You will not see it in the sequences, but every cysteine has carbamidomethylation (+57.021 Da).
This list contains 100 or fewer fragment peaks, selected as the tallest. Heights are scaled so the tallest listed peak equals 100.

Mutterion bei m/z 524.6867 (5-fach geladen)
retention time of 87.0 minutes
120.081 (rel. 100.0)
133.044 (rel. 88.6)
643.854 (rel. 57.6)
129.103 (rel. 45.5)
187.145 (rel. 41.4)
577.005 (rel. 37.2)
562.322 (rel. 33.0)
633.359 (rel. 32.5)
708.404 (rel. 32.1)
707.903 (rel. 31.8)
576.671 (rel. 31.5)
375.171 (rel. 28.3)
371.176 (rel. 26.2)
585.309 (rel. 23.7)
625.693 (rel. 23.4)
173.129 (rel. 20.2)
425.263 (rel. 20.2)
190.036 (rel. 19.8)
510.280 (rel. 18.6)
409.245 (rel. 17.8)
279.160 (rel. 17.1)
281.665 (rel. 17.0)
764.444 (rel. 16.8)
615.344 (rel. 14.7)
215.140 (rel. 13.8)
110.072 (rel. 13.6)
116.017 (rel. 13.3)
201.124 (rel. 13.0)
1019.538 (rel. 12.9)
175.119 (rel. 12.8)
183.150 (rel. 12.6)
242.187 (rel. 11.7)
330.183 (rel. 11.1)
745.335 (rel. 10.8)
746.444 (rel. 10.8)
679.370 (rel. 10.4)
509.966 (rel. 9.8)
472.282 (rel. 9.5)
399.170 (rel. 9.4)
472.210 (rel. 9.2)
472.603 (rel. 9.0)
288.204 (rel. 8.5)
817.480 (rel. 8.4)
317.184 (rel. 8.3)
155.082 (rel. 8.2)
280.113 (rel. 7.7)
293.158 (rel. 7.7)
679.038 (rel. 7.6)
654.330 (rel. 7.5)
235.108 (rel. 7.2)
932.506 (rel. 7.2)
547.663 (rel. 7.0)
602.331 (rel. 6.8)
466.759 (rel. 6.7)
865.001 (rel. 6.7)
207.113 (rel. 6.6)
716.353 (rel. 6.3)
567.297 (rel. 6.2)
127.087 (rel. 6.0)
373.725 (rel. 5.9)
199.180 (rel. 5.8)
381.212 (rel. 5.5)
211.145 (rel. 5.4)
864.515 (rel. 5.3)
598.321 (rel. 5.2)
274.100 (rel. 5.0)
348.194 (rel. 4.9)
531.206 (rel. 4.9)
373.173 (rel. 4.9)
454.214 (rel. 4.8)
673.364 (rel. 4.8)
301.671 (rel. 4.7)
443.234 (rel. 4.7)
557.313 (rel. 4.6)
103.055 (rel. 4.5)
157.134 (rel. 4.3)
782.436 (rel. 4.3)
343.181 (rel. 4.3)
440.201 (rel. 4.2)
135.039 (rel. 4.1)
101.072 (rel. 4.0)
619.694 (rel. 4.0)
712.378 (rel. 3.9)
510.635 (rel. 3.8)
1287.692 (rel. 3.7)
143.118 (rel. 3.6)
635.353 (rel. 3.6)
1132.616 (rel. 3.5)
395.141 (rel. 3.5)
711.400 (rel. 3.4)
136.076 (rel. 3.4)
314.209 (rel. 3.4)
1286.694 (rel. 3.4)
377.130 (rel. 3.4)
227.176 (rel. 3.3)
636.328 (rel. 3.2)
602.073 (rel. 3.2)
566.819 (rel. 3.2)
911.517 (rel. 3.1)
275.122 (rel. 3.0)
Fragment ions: y1 175.12; y2 288.20; y3 425.26; y4 562.32; y4++ 281.67; y5 633.36; y5++ 317.18; y6 746.44; y6++ 373.73; y7 817.48; y7++ 409.25; y8 932.51; y8++ 466.76; y9 1019.54; y9++ 510.28; y10 1132.62; y10++ 566.82; y11++ 615.34; y12 1286.69; y12++ 643.85; y13++ 707.90; y14++ 764.44; y14+++ 509.97; y15+++ 547.66; y16+++ 576.67; y17+++ 625.69; y18+++ 679.04; b2 215.14; b3 375.17; b5 585.31; b6 745.34; b4-H2O 454.21; b5-H2O 567.30; a2 187.15; a5 557.31; int. GP-CO 127.09; int. GP 155.08; int. SI-CO 173.13; int. PL-CO 183.15; int. IL-CO 199.18; int. SI 201.12; int. FS-CO 207.11; int. PL 211.15; int. IL 227.18; int. FS 235.11; int. LK 242.19; int. SIL 314.21; int. FSI-H2O 330.18; int. FSI 348.19; int. LCP 371.18; int. CFS-H2O 377.13; int. CFS 395.14; int. CPLC 531.21; imm H 110.07; imm F 120.08; imm C(cam) 133.04; y16+++ iso1 577.01; y18+++ iso1 679.37; y13++ iso1 708.40; y12 iso1 1287.69
Sequence: TLCPLCFSILKGPISDALAHHLR, 99%
Molecular formula: C117H191N33O31S2; Precursor mass error: +5.6 ppm; Bonds covered: 20 of 22; Source protein: Activity-dependent neuroprotector homeobox protein (ADNP, Q9H2P0); Residues: 622-644; Organism: Homo sapiens; Precursor neutral mass: 2618.397 Da

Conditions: The material is from Homo sapiens. Sample conditions: extract: whole proteome; method: triplex SILAC (light/medium/heavy), basic reversed-phase fractionation, Q Exactive; silac mix: light DMSO, medium lenalidomide 1 uM, heavy lenalidomide 10 uM; fraction: 13. The digest was prepared with trypsin. Method used for fragmentation: HCD.